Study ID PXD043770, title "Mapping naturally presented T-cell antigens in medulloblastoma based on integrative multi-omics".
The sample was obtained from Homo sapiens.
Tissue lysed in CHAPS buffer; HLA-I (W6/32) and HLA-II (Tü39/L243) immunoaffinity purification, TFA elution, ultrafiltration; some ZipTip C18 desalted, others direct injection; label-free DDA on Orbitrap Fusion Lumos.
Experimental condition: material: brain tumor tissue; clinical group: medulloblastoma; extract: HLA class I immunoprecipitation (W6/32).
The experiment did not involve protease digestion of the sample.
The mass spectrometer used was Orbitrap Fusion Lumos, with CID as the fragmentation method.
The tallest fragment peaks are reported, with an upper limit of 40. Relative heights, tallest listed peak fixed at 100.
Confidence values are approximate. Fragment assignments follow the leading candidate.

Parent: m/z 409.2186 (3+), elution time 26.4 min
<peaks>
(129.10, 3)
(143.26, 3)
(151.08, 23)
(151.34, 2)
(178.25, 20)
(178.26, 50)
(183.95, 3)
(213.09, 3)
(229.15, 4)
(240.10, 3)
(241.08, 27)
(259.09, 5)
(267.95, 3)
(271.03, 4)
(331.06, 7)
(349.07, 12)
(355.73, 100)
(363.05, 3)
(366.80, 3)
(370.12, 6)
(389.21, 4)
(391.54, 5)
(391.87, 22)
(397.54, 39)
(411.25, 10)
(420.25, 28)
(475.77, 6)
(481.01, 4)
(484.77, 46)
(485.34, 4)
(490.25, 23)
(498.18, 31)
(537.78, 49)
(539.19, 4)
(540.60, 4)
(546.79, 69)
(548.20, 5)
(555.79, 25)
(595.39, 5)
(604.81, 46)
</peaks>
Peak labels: y(2) 229.15 | b(2)-H2O 240.10 | b(2)-NH3 241.08 | internal EE 259.09 | y(6)++ 355.73 | b(3)-NH3 370.12 | y(7)-H2O++ 411.25 | y(7)++ 420.25 | y(8)-H2O++ 475.77 | y(8)++ 484.77 | y(4) 485.34 | b(8)-H2O++ 490.25 | b(4)-H2O 498.18 | b(9)-H2O++ 546.79 | b(9)++ 555.79 | internal PQKKL 595.39
Best candidate: QEEEPQKKLP, probability 99%
Modified residues: none
Calculated mass: 1224.6350 Da
Mass error: -0.9 ppm
Cleavages seen: 6 of 9
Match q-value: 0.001
From protein: Intersectin-2 (ITSN2, Q9NZM3)
Location: 351-360